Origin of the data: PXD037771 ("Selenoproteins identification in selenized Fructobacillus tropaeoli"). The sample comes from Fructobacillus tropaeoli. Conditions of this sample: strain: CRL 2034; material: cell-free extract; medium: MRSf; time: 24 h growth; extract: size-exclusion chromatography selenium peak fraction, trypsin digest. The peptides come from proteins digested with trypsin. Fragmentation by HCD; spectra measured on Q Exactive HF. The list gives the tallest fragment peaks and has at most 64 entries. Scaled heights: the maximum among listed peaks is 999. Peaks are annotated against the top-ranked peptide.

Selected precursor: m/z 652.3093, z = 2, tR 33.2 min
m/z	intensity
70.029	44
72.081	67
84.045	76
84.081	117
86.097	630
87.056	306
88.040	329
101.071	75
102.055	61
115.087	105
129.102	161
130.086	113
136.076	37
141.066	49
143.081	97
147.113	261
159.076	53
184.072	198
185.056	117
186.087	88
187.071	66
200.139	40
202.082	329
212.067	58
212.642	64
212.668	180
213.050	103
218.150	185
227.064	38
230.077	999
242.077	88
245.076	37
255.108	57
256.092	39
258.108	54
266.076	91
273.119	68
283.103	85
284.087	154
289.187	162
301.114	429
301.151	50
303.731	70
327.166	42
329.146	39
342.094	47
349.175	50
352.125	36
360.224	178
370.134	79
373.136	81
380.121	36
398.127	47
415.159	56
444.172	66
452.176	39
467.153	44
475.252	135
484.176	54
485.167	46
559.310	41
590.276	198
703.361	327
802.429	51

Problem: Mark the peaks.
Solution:
| m/z | ion |
|---|---|
| 147.113 | y1 +K |
| 218.150 | y2 +A |
| 289.187 | y3 +A |
| 360.224 | y4 +A |
| 475.252 | y5 +D |
| 590.276 | y6 +D |
| 703.361 | y7 +I |
| 802.429 | y8 +V |
| 230.077 | b2 +ND |
| 301.114 | b3 +A |
| 415.159 | b4 +N |
| 129.102 | y1-H2O |
| 130.086 | y1-NH3 |
| 200.139 | y2-H2O |
| 212.067 | b2-H2O |
| 213.050 | b2-NH3 |
| 283.103 | b3-H2O |
| 284.087 | b3-NH3 |
| 398.127 | b4-NH3 |
| 484.176 | b5-H2O |
| 485.167 | b5-NH3 |
| 87.056 | a1 |
| 202.082 | a2 |
| 273.119 | a3 |
| 115.087 | internal AA-CO |
| 143.081 | internal AA |
| 159.076 | internal DA-CO |
| 186.087 | internal AN |
| 187.071 | internal DA |
| 258.108 | internal DAA |
| 301.151 | internal NSV |
| 329.146 | internal DAAA |
| 373.136 | internal DDAA |
| 72.081 | imm(V) |
| 84.081 | imm(K-NH3) |
| 86.097 | imm(L/I) |
| 88.040 | imm(D) |

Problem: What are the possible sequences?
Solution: NDANSVIDDAAAK
Assignment confidence: 99%